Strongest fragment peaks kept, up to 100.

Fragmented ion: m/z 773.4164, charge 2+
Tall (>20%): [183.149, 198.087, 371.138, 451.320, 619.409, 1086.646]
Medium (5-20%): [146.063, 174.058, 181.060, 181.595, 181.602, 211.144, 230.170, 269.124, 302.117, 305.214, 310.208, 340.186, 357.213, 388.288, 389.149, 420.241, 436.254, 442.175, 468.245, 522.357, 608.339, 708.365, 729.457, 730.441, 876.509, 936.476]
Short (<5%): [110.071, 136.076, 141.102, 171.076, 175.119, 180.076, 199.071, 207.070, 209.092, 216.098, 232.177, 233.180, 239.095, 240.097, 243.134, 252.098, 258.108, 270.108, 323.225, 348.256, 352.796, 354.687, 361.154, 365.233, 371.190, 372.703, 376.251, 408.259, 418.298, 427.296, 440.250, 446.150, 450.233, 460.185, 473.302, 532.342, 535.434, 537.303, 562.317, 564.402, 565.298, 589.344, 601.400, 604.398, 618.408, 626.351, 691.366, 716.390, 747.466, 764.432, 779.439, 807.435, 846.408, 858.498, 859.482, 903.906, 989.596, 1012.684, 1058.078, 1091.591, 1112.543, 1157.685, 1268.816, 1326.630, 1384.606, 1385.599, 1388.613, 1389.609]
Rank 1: (+42.01)-MQSAPLEQPAK(+304.21)
P(correct): 99%
Elemental formula: C61[13C]7H113N15[15N]2O21S
Mass error: -0.7 ppm
Share of listed intensity explained: 68%
Backbone bonds with an ion: 10 of 10
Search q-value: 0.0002
From protein: Deoxynucleoside triphosphate triphosphohydrolase SAMHD1 (Samhd1, Q60710)
Position in protein: 32-42
Order not fixed by the main ion series: none
Peak identities: {"y3": 619.409, "b3-H2O": 371.138, "int. QS-H2O": 198.087, "y1": 451.320, "y7": 1086.646, "int. PL-CO": 183.149, "b2": 302.117, "int. PLEQ": 468.245, "int. PLE": 340.186, "int. PL": 211.144, "b4-H2O": 442.175, "y4-NH3": 730.441, "b1": 174.058, "y2": 522.357, "cleaved tag": 305.214, "b3": 389.149, "y4-H2O": 729.457, "y5": 876.509, "a1": 146.063, "y4": 747.466, "int. EQ": 258.108, "int. QS": 216.098, "int. EQ-H2O": 240.097, "b4": 460.185, "y5-H2O": 858.498, "int. LE": 243.134, "y8": 1157.685, "y5-NH3": 859.482, "y6": 989.596, "y3-H2O": 601.400, "a3": 361.154, "int. LEQ": 371.190, "int. PLEQP": 565.298}

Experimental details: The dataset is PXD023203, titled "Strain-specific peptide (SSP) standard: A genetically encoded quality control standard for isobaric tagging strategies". Sample source (organism): Mus musculus. Recorded for this sample: material: liver; mixed channels: liver from 8 mouse strains (129S1/SvImJ, A/J, C57BL/6J, CAST/EiJ, NOD/ShiLtJ, NZO/HlLtJ, PWK/PhJ, WSB/EiJ). Enzymatic digestion was performed using trypsin. Instrument and fragmentation method: Orbitrap Eclipse, HCD.